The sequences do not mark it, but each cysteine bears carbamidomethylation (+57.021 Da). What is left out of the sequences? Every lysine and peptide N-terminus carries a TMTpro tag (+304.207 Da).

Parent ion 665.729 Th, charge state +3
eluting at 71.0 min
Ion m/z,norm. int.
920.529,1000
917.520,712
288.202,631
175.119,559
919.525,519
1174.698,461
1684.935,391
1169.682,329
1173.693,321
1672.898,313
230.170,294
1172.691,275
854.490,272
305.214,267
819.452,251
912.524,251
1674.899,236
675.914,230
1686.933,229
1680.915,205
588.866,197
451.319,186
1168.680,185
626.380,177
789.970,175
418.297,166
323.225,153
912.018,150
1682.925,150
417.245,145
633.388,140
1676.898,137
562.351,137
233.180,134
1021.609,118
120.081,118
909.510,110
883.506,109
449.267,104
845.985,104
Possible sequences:
* GSLAADKVVEEIR, 99%
Modifications: only the fixed ones | Theoretical neutral mass: 1994.1657 Da | Matched intensity: 32% | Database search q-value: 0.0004 | Species: Homo sapiens | Precursor neutral mass: 1994.165 Da
Interpreted peaks: 175.119 [y1], 288.202 [y2], 305.214 [tag ion], 417.245 [y3], 449.267 [b2], 562.351 [b3], 588.866 [y7^2+], 626.380 [b7^2+], 633.388 [b4], 675.914 [b8^2+], 789.970 [b10^2+], 819.452 [b6], 845.985 [b11-NH3^2+], 854.490 [b11^2+]

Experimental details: Biological source: Homo sapiens. The protease here was trypsin. Note that the data were acquired on Orbitrap Exploris 480 with HCD fragmentation.